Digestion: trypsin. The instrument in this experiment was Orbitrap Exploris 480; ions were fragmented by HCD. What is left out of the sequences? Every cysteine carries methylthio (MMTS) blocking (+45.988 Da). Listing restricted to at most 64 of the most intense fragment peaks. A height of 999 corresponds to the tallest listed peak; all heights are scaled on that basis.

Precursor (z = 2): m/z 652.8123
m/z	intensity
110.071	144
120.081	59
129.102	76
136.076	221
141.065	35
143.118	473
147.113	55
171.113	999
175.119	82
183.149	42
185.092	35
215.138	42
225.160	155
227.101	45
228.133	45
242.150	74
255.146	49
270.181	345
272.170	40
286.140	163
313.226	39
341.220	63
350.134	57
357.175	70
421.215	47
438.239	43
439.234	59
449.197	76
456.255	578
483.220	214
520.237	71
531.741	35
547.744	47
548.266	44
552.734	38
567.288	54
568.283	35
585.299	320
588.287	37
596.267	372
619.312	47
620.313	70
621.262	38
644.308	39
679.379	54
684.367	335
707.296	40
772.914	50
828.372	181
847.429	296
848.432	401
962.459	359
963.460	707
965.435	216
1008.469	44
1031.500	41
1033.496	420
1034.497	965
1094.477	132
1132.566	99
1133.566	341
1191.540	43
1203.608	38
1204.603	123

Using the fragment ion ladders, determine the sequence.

The precursor m/z of 652.8123 at charge 2+ translates to a neutral mass of 1303.610 Da.

The y series is read from the C-terminus and starts from water plus a proton (19.018):
y1 175.119: +156.101 = R
y? 679.379: +504.260 = an unread stretch
y? 828.372: +148.993 = C(+45.99)
y? 965.435: +137.063 = H
y? 1094.477: +129.042 = E
y? 1191.540: +97.063 = P
End of the y ladder to MH+: 113.08 = L/I

Reading, N- to C-terminus: LPEHC[504.260 Da]R (unresolved stretches are given as masses). I and L are not distinguished.

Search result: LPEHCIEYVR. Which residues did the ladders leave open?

504.260 = IEYV (calculated 504.258)
Peptide mass: 1303.605 Da (calculated).

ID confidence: 0.99
Matched peaks:
- 175.119: y1
- 679.379: y5
- 828.372: y6
- 965.435: y7
- 483.220: y7 2+
- 1094.477: y8
- 547.744: y8 2+
- 1191.540: y9
- 596.267: y9 2+
- 183.149: a2
- 110.071: imm(H)
- 136.076: imm(Y)
Probably mixed in: VAVADYVEPSPR (2+), giving b2 171.113, b3 270.181, y2 272.170, b4 341.220, y4 456.255, y5 585.299, b6 619.312, y6 684.367, y7 847.429, y8 962.459, b10 1031.500, y9 1033.496, y10 1132.566, y11 1203.608